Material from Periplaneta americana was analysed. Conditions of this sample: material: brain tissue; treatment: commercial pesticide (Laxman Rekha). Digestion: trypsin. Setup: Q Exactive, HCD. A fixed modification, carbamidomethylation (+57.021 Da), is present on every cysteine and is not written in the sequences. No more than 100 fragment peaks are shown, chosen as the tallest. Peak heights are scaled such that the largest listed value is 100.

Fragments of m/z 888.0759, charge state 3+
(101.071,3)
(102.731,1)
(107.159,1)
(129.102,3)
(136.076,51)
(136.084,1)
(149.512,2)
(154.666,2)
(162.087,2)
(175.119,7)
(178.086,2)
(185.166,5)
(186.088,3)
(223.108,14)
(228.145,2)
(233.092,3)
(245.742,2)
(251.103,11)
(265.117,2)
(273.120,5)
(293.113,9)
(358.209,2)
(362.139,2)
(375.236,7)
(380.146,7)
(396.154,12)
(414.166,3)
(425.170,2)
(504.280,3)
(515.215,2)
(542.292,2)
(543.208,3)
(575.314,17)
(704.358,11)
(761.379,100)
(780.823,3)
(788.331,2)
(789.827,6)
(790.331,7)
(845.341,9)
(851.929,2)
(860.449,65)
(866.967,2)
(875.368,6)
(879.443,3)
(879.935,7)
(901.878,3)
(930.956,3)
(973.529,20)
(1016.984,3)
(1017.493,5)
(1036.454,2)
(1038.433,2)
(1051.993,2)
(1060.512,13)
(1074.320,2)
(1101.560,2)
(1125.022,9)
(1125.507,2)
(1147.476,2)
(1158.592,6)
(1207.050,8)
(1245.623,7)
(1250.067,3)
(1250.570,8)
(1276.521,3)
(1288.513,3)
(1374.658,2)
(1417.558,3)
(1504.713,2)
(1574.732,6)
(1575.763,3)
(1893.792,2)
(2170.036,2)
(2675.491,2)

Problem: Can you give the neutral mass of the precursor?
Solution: The calculation (m/z − 1.00728) × 3 returns 2661.206 Da.

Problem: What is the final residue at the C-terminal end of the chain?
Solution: Arginine [R].

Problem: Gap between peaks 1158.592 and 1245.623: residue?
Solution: The gap comes to 87.031. The residue that fits is serine (S), residue mass 87.032.

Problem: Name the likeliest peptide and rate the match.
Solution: YSYESGDGTKAEESGQLVGEAETVR
Probability: 99%

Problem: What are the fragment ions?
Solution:
y1	175.119
y3	375.236
y4	504.280
y5	575.314
y6	704.358
y7	761.379
y8	860.449
y9	973.529
y11	1158.592
y12	1245.623
y16 2+	851.929
y18 2+	930.956
y20 2+	1016.984
y21 2+	1060.512
y22 2+	1125.022
y24 2+	1250.067
b2	251.103
b3	414.166
b4	543.208
b12	1288.513
b13	1417.558
b16 2+	845.341
b17 2+	901.878
y3-NH3	358.209
y10-H2O 2+	542.292
y21-NH3 2+	1051.993
b2-H2O	233.092
b3-H2O	396.154
a2	223.108
a4	515.215
GQ internal	186.088
YE-CO internal	265.117
SGQ internal	273.120
YE internal	293.113
SYE internal	380.146
imm. Q	101.071
imm. Y	136.076
y20 2+ M+1	1017.493
y24 2+ M+1	1250.570

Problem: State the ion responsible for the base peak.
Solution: The peak at m/z 761.379 belongs to y7, i.e. the last 7 residues (GEAETVR), charge 1+.